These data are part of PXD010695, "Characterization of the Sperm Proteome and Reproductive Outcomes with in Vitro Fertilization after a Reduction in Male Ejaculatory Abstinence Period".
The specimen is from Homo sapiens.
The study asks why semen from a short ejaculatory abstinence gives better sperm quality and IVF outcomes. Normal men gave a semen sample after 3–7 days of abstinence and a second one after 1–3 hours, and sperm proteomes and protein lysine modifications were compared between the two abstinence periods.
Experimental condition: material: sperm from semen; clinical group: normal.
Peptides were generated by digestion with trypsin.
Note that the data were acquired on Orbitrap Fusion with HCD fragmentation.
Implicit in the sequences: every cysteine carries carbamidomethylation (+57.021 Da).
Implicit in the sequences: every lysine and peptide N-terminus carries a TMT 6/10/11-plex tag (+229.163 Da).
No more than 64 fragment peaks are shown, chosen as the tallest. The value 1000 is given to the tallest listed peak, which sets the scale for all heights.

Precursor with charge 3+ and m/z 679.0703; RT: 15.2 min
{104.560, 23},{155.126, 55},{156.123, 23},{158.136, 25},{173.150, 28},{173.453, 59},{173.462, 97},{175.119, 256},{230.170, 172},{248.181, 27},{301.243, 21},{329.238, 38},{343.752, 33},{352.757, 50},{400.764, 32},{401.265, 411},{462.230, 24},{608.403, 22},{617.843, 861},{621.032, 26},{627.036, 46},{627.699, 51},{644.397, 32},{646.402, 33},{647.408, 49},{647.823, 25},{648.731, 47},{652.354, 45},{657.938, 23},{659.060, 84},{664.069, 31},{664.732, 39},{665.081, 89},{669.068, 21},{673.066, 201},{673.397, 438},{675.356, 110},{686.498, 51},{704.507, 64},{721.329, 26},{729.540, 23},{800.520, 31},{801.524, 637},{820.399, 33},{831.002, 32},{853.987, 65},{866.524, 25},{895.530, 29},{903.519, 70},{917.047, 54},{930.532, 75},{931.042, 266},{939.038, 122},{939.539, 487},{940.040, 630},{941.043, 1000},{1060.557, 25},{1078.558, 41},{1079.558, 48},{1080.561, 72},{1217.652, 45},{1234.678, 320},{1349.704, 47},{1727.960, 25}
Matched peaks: 617.843 y(9)^2 | 801.524 b(3) | 673.397 p-NH3^3 | 401.265 b(3)^2 | 1234.678 y(9) | 931.042 b(11)^2 | 175.119 y(1) | 673.066 p-H2O^3 | 230.170 intact tag | 675.356 y(10)^2 | 853.987 y(11)^2 | 686.498 b(2) | 1349.704 y(10) | 1217.652 y(9)-NH3 | 329.238 b(1) | 343.752 b(2)^2 | 820.399 y(7) | 831.002 b(9)^2 | 721.329 y(6) | 866.524 b(10)^2 | 462.230 y(4) | 657.938 b(6)^2 | 608.403 b(5)^2 | 301.243 a(1)
Best candidate: VKDGKVCVSAER, high
Modified residues: only the fixed ones
Chemical formula: C79[13C]12H158N21[15N]3O25S
Monoisotopic mass: 2034.1864 Da
Share of listed intensity explained: 52%
Backbone bonds with an ion: 9 of 11
Protein match: Outer dense fiber protein 1 (ODF1, Q14990)
Protein positions: 143-154
Taxon: Homo sapiens
Precursor neutral mass: 2034.189 Da
Order taken from the database: G4-K5, C7-V8